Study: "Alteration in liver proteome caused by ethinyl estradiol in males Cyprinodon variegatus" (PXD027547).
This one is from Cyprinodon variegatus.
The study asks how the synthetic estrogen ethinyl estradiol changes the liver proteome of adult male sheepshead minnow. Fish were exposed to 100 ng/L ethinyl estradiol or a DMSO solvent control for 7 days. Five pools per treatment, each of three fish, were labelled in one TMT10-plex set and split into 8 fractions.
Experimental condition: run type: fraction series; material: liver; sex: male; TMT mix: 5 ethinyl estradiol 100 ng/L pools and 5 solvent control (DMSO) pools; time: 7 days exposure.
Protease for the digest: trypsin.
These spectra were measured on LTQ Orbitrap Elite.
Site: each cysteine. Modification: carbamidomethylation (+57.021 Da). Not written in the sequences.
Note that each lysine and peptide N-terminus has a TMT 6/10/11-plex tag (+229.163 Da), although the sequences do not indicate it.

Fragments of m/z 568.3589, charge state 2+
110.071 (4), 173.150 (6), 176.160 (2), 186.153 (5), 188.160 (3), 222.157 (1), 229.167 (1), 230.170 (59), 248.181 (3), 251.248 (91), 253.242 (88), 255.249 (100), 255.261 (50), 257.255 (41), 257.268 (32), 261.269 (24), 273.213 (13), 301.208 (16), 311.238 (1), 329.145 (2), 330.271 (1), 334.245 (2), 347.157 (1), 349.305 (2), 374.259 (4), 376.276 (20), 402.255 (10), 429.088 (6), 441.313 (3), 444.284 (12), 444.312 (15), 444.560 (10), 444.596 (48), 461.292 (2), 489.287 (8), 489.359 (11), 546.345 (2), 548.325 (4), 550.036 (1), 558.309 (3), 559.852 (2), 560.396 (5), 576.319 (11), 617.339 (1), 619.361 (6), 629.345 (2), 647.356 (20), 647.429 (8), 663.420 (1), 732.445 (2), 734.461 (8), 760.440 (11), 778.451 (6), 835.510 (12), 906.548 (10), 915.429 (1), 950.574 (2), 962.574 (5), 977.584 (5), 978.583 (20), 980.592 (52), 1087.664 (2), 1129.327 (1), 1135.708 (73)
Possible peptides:
1) ATSSALK	99%
Modifications: only the fixed ones
Chemical formula: C44[13C]8H92N10[15N]2O15
Calculated mass: 1134.7014 Da
Intensity explained: 32%
Backbone bonds with an ion: 6 of 6
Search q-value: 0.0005
Observed mass: 1134.703 Da
Residues the ladder does not order: none
Ions assigned: cleaved tag at 230.170, a1 at 273.213, b1 at 301.208, a2 at 374.259, y1 at 376.276, b2 at 402.255, a3 at 461.292, b3 at 489.287, y2 at 489.359, a4 at 548.325, b4-H2O at 558.309, y3 at 560.396, b4 at 576.319, a5 at 619.361, b5-H2O at 629.345, b5 at 647.356, y4 at 647.429, a6 at 732.445, y5 at 734.461, b6 at 760.440, y6 at 835.510, parent at 1135.708